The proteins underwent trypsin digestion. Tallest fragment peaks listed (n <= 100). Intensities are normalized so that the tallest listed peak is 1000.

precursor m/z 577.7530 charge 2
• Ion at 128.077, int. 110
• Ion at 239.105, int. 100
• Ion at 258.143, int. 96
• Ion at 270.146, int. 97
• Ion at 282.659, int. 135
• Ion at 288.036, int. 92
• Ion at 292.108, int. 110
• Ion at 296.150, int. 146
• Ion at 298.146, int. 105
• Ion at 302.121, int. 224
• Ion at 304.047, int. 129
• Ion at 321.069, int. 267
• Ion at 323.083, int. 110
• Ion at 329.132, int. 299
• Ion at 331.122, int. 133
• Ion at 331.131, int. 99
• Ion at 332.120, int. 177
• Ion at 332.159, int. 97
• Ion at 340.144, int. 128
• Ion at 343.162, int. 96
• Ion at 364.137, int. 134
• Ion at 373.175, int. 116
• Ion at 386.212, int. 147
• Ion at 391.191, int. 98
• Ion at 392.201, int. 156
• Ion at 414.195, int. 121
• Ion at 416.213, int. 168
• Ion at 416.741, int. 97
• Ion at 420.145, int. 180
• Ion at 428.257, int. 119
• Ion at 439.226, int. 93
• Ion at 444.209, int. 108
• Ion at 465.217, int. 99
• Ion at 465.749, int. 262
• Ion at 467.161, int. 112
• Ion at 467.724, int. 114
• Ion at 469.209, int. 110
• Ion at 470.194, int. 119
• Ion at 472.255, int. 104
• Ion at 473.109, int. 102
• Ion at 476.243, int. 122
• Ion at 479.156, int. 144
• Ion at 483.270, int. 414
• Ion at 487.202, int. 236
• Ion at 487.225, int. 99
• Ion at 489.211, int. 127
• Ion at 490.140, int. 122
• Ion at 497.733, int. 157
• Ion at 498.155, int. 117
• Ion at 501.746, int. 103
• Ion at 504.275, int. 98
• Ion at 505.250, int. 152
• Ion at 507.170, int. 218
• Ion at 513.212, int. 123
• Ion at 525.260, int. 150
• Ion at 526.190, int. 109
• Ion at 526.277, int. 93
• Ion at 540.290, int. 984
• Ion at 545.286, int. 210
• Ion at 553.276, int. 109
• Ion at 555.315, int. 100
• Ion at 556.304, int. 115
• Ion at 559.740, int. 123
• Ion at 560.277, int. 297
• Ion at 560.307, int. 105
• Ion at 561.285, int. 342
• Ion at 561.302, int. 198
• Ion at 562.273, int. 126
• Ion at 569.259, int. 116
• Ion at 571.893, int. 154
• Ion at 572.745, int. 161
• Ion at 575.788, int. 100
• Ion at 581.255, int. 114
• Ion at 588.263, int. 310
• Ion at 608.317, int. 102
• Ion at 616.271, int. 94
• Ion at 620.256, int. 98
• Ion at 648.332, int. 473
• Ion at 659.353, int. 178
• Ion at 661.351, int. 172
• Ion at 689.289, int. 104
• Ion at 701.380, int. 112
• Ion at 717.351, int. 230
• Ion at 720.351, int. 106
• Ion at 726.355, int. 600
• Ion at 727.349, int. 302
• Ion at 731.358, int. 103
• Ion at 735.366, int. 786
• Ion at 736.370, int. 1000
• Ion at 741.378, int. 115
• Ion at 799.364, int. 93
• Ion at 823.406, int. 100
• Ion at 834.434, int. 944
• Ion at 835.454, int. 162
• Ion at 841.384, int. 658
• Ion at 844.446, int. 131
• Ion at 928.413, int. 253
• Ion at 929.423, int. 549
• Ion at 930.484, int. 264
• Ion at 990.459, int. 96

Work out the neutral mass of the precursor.
That works out to 1153.491 Da: (m/z − 1.00728) × 2.

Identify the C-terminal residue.
Arginine, written R.

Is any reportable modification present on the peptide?
Yes, namely carbamidomethylation on C1 and carbamidomethylation on C2.

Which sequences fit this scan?
C(cam)C(cam)VSSGISER (prob. 0.99)

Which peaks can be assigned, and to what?
ion	m/z
b2	321.069
y3	391.191
b3	420.145
y9++	497.733
y4	504.275
b4	507.170
y5	561.302
y6	648.332
y7-H2O	717.351
y7	735.366
y8	834.434

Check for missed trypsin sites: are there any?
No site was missed.